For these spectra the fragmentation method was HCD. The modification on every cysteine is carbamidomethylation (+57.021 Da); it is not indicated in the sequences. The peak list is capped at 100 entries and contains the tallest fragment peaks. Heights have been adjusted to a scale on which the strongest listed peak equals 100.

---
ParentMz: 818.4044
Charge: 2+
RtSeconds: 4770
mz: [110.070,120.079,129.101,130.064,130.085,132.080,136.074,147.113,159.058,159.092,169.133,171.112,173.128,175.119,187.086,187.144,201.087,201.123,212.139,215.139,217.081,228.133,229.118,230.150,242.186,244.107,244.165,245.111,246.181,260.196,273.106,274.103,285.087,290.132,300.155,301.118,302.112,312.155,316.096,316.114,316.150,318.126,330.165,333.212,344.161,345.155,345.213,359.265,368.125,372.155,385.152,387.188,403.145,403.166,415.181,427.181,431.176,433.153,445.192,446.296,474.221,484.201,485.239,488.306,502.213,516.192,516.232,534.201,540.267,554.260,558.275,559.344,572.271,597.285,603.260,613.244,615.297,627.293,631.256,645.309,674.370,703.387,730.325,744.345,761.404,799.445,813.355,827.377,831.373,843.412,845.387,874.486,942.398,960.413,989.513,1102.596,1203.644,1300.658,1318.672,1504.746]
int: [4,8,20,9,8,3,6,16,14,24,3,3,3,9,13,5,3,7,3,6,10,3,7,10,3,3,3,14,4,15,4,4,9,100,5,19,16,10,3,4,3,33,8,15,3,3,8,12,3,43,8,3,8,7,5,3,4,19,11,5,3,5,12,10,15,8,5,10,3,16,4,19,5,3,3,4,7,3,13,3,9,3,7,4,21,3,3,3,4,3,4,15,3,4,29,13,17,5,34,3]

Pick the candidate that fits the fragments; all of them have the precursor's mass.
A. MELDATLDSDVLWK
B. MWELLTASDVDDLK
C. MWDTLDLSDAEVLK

C fits best. b and y ions matched to peaks: 2 for A, 5 for B and 16 for C.

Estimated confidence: firm, 99%
Fragment annotation:
ion	m/z
y1-H2O	129.101
y1-NH3	130.085
y1	147.113
W immonium	159.092
int. LS-CO	173.128
int. TL-CO	187.144
int. AE	201.087
int. LS	201.123
int. TL	215.139
int. DT	217.081
int. LD	229.118
y2-H2O	242.186
y2	260.196
int. SDA	274.103
a2	290.132
int. AEV	300.155
int. WD	302.112
int. DTL-H2O	312.155
int. DAE	316.114
int. DLS	316.150
b2	318.126
int. DTL	330.165
y3	359.265
int. LSDA	387.188
int. SDAE	403.145
int. DAEV	415.181
int. DLSD	431.176
b3	433.153
int. DTLD	445.192
y4	488.306
b4-H2O	516.192
b4	534.201
y5	559.344
y6	674.370
y7	761.404
y8	874.486
y9	989.513
y10	1102.596
y11	1203.644
y12-H2O	1300.658
y12	1318.672
y13	1504.746